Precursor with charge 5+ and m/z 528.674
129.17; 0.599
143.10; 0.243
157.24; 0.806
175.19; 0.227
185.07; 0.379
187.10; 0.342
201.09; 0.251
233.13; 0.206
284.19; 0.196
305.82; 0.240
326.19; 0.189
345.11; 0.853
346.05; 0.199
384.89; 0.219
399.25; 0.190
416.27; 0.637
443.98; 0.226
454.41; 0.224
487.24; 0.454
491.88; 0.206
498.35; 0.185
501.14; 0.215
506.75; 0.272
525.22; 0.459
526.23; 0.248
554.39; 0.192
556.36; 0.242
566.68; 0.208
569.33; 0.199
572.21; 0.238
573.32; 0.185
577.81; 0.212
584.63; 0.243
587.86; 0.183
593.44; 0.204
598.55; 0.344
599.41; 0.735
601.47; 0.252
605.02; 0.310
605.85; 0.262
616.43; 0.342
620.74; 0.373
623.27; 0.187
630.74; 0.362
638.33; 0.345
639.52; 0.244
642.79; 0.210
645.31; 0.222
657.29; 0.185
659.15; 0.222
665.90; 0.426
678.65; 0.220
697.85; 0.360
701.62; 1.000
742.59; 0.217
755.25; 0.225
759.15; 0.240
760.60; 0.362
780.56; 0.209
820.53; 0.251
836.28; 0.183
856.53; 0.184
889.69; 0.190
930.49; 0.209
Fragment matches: 175.19 y1 | 326.19 b3 | 345.11 y3 | 399.25 y4-17 or b14^3+ | 416.27 y4 | 487.24 y5 | 525.22 b6 | 569.33 b13^2+ | 616.43 y6 | 638.33 b7 | 697.85 b16^2+ | 780.56 y16^2+
Top candidate: MGHAGAIISGGKGGAEDKIAAMEAAGIR
Match confidence: 99%
Intensity explained: 23%
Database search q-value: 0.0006
Taxon: Methylorubrum extorquens
Order not shown by the fragments: M1-H3, A4-A6, I8-K12, G14-E16, D17-M22, G26-I27

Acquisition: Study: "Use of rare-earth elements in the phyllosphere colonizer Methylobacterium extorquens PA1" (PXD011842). Species sampled: Methylorubrum extorquens PA1. Sample details: strain: PA1; material: bacterial cells. The sample was digested using trypsin. The instrument in this experiment was Orbitrap Fusion; ions were fragmented by HCD. Fragment m/z values are accurate only to about 0.5.